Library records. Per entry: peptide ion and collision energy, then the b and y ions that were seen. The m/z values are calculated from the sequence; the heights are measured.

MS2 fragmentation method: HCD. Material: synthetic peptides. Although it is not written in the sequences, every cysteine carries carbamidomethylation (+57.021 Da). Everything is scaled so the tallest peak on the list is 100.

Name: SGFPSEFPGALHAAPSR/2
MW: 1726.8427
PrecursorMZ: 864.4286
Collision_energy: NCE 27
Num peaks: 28
175.12 1 y_1
292.13 6 b_3
359.20 19 y_3
389.18 3 b_4
430.24 11 y_4
488.77 7 y_10^2
501.28 10 y_5
562.30 8 y_11^2
605.26 8 b_6
626.83 2 y_12^2
638.34 13 y_6
670.34 2 y_13^2
718.87 100 y_14^2
751.42 8 y_7
752.33 8 b_7
792.40 10 y_15^2
820.91 1 y_16^2
822.46 2 y_8
879.48 7 y_9
976.53 85 y_10
1090.52 2 b_11
1123.60 23 y_11
1227.58 4 b_12
1252.64 5 y_12
1298.62 4 b_13
1339.68 9 y_13
1369.65 7 b_14
1436.73 12 y_14

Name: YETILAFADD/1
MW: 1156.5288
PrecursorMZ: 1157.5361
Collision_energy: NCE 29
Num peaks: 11
249.07 14 y_2
293.11 41 b_2
320.11 9 y_3
394.16 100 b_3
467.18 12 y_4
507.24 47 b_4
620.33 18 b_5
651.30 19 y_6
691.37 34 b_6
838.43 13 b_7
909.47 14 b_8

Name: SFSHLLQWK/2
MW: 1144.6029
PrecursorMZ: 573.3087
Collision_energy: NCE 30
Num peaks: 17
147.11 46 y_1
235.11 40 b_2
322.14 9 b_3
333.19 59 y_2
412.74 60 y_6^2
456.26 100 y_7^2
459.20 29 b_4
461.25 20 y_3
529.79 20 y_8^2
572.28 41 b_5
574.33 53 y_4
685.37 32 b_6
687.42 65 y_5
813.43 45 b_7
824.48 35 y_6
911.51 78 y_7
999.50 15 b_8

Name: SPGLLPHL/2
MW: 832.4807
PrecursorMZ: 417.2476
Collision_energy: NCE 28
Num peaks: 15
132.10 1 y_1
185.09 20 b_2
242.11 12 b_3
269.16 19 y_2
351.70 4 b_7^2
355.20 4 b_4
366.21 69 y_3
373.73 100 y_7^2
468.28 4 b_5
479.30 17 y_4
565.33 2 b_6
592.38 7 y_5
649.40 54 y_6
702.39 1 b_7
746.46 4 y_7

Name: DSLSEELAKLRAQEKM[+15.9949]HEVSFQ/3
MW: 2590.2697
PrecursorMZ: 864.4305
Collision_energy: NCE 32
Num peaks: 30
147.08 100 y_1
203.07 55 b_2
294.14 51 y_2
316.15 25 b_3
381.18 14 y_3
403.18 22 b_4
480.25 7 y_4
532.22 4 b_5
609.29 3 y_5
621.84 5 b_11^2
661.27 11 b_6
721.39 5 b_13^2
746.35 12 y_6
753.36 6 y_12^2
774.35 3 b_7
809.90 9 y_13^2
845.39 4 b_8
873.95 14 y_14^2
909.47 24 y_15^2
966.01 20 y_16^2
992.00 11 b_17^2
1030.53 15 y_17^2
1056.52 12 b_18^2
1086.57 8 b_10
1095.05 15 y_18^2
1106.06 11 b_19^2
1138.57 35 y_19^2
1149.57 3 b_20^2
1195.11 4 y_20^2
1223.11 3 b_21^2

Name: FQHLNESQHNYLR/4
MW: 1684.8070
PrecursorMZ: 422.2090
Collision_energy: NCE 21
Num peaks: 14
320.66 20 b_5^2
351.69 40 y_5^2
374.51 40 b_9^3
412.52 40 b_10^3
413.19 100 b_3
425.21 20 y_10^3
451.27 40 y_3
459.23 100 y_7^2
470.90 80 y_11^3
513.59 100 y_12^3
523.75 80 y_8^2
565.31 60 y_4
580.78 80 y_9^2
637.32 20 y_10^2

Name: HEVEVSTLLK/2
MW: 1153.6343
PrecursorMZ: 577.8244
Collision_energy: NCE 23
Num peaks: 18
147.11 18 y_1
260.20 14 y_2
267.11 81 b_2
366.18 15 b_3
373.28 3 y_3
448.23 6 b_8^2
474.33 1 y_4
495.22 7 b_4
504.77 2 b_9^2
561.36 7 y_5
594.29 7 b_5
660.43 8 y_6
782.37 8 b_7
789.47 24 y_7
888.54 100 y_8
895.45 20 b_8
1008.54 18 b_9
1017.58 49 y_9

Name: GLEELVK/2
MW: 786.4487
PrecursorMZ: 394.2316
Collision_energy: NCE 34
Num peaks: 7
147.11 70 y_1
171.11 49 b_2
246.18 68 y_2
300.16 2 b_3
359.27 34 y_3
488.31 31 y_4
617.35 100 y_5

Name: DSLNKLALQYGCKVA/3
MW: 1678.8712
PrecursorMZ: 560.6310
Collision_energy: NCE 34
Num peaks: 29
189.12 19 y_2
203.07 54 b_2
239.13 1 y_4^2
267.64 5 y_5^2
316.15 10 b_3
317.22 48 y_3
336.19 6 b_6^2
349.17 21 y_6^2
371.71 10 b_7^2
413.20 4 y_7^2
430.19 19 b_4
469.74 1 y_8^2
477.25 19 y_4
492.28 2 b_9^2
534.27 71 y_5
558.29 16 b_5
573.81 2 b_10^2
625.85 7 y_11^2
671.37 37 b_6
682.87 10 y_12^2
697.33 71 y_6
739.41 10 y_13^2
742.41 100 b_7
825.39 11 y_7
855.49 29 b_8
938.48 5 y_8
983.55 10 b_9
1009.51 6 y_9
1122.60 4 y_10

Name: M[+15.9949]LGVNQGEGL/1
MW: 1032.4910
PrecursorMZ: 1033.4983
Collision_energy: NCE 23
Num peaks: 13
261.13 4 b_2
318.15 4 b_3
375.19 2 y_4
417.22 13 b_4
503.25 31 y_5
531.26 45 b_5
617.29 100 y_6
659.32 81 b_6
716.36 34 y_7
773.38 52 y_8
845.38 85 b_8
886.46 6 y_9
902.40 30 b_9

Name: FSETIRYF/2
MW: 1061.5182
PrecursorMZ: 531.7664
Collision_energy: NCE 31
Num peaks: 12
166.09 9 y_1
235.11 34 b_2
329.15 8 y_2
364.15 3 b_3
449.23 9 b_7^2
485.25 23 y_3
598.33 29 y_4
699.38 74 y_5
734.38 6 b_6
828.43 100 y_6
897.45 22 b_7
915.46 99 y_7